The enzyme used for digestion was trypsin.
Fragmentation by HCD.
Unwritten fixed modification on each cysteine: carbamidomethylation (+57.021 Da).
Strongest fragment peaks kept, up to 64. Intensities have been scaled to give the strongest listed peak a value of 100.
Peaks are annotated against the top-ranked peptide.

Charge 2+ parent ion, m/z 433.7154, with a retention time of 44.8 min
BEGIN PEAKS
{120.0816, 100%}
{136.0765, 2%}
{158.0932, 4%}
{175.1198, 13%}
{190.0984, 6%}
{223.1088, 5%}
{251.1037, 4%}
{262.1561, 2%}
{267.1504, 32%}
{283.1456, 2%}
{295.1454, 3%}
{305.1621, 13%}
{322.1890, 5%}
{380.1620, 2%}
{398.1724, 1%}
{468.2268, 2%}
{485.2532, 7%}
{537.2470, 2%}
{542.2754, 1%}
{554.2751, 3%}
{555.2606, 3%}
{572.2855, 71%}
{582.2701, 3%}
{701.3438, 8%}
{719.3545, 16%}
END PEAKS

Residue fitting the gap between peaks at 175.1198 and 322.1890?
The match is phenylalanine (F): gap 147.0692, residue mass 147.0684.

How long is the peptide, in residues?
Peptide length = 6 residues.

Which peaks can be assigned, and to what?
120.0816	imm F
136.0765	imm Y
158.0932	y1-NH3
175.1198	y1
223.1088	internal SY-CO
251.1037	internal SY
267.1504	a2
295.1454	b2
305.1621	y2-NH3
322.1890	y2
380.1620	internal FSY-H2O
398.1724	internal FSY
468.2268	y3-NH3
485.2532	y3
554.2751	y4-H2O
555.2606	y4-NH3
572.2855	y4
701.3438	y5-H2O
719.3545	y5

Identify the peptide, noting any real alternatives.
FFSYFR [secure]

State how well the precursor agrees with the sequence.
Error in ppm: +4.6 (calculated m/z 433.7134).